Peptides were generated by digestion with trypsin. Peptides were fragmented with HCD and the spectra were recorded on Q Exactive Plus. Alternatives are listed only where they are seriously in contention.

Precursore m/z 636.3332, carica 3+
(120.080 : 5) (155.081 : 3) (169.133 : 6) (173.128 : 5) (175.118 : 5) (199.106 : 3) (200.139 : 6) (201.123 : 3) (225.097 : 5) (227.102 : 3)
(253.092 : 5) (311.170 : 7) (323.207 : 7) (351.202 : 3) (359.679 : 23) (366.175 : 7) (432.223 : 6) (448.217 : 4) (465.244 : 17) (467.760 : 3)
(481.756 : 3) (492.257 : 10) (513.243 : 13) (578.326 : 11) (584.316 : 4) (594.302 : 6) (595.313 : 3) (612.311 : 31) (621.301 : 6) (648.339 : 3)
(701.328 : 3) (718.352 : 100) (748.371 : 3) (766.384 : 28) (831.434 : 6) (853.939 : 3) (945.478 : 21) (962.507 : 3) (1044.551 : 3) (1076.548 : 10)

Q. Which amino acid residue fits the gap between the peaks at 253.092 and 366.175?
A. Difference 113.083, in line with leucine or isoleucine (L/I) (residue mass 113.084).

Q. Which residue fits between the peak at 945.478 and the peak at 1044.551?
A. Difference 99.073, in line with valine (V) (residue mass 99.068).

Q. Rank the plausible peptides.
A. N[Deamidated]HLFVPGPVNIPESVMR
Chance of being right: 99%

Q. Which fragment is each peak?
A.
175.118: y1
492.257: y4
621.301: y5
718.352: y6
359.679: y6²⁺
831.434: y7
945.478: y8
1044.551: y9
648.339: y12²⁺
253.092: b2
366.175: b3
513.243: b4
612.311: b5
766.384: b7
432.223: b8²⁺
962.507: b9
481.756: b9²⁺
1076.548: b10
595.313: b11²⁺
701.328: y6-NH3
594.302: b5-H2O
748.371: b7-H2O
225.097: a2
584.316: a5
155.081: PG internal
199.106: PE-CO internal
227.102: PE internal
311.170: PVN internal
351.202: VPGP internal
465.244: PGPVN internal
578.326: PGPVNI internal
120.080: imm(F)

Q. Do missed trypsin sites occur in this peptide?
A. No.

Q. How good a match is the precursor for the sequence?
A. Computed m/z 636.3330, giving +0.3 ppm error.